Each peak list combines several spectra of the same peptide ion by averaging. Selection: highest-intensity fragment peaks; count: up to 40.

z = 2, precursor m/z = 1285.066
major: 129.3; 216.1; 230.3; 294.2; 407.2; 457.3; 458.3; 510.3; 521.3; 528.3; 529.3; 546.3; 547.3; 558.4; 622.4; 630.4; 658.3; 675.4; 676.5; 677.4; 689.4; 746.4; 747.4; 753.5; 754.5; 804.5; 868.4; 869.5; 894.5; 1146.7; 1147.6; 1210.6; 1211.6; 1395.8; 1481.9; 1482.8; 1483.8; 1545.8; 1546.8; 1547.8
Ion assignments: y_2 (294.2) | y_3 (407.2) | y_4 (521.3) | y_5 (622.4) | y_6 (753.5) | y_7 (868.4) | y_10 (1210.6) | y_13 (1545.8) | b_5 (546.3) | b_5-H2O (528.3) | b_6-H2O (675.4) | b_7-H2O (746.4) | b_7-NH3 (747.4) | b_8-NH3 or y_15-H2O(2+) (894.5) | y_7+i (869.5) | y_10+i (1211.6)
Best candidate: DSQNTFAM(ox)LSTFNEVDMTNLM(ox)K - 90%
Chemical formula: C107H169N27O40S3
Calculated mass: 2568.1182 Da
Cleavages seen: 9 of 21
Order taken from the database: D1-T5, F6-L9, S10-F12, N13-V15, M21-K22

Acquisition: Organism(s): Zea mays. The data were collected using HCD fragmentation. Expect fragment mass errors of up to 0.5 m/z.